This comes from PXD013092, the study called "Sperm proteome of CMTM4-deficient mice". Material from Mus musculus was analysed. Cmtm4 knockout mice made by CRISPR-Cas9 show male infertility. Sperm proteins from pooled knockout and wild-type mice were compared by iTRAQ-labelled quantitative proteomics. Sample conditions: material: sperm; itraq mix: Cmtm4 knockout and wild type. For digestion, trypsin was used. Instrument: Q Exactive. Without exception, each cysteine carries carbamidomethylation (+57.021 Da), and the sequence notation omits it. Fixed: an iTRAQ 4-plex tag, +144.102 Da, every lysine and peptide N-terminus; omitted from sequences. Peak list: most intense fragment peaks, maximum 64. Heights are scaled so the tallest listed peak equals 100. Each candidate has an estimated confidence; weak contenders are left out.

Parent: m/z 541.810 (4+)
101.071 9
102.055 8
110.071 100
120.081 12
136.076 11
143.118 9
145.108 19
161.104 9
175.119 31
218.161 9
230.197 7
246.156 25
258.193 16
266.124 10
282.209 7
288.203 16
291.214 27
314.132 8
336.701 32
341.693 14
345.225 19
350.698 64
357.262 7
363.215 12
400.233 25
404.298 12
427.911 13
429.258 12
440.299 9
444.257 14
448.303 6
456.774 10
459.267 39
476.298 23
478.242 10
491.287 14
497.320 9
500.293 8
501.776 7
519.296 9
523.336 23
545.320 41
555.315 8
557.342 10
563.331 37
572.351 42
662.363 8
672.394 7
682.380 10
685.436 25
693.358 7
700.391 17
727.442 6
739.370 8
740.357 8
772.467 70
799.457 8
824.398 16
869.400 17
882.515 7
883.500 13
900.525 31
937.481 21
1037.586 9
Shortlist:
1. AFLSHVISQHQSLLGNIR (prob. 99%)
PTMs: only the fixed ones | Formula: C94[13C]3H158N29[15N]O26 | Calculated mass: 2163.2035 Da | Backbone bonds with an ion: 15 of 17 | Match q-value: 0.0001 | From protein: ATP synthase F(1) complex subunit alpha, mitochondrial (Atp5f1a, Q03265) | Specificity: one end was not made by the enzyme | Order not shown by the fragments: A1-F2, G15-N16
Marked peaks:
imm. H 110.071
y7 772.467
b5++ 350.698
y5 572.351
b4-H2O 545.320
y4 459.267
b4 563.331
y1 175.119
y8 900.525
y6 685.436
b6++ 400.233
b3 476.298
whole tag 145.108
b5 700.391
y2 288.203
b5-H2O++ 341.693
b8-H2O++ 491.287
y8-NH3 883.500
b2 363.215
imm. F 120.081
b7++ 456.774
internal QH 266.124
b5-H2O 682.380
y9 1037.586
y9++ 519.296
imm. Q 101.071
b6 799.457
b8++ 500.293
y8-H2O 882.515
a5 672.394
a3 448.303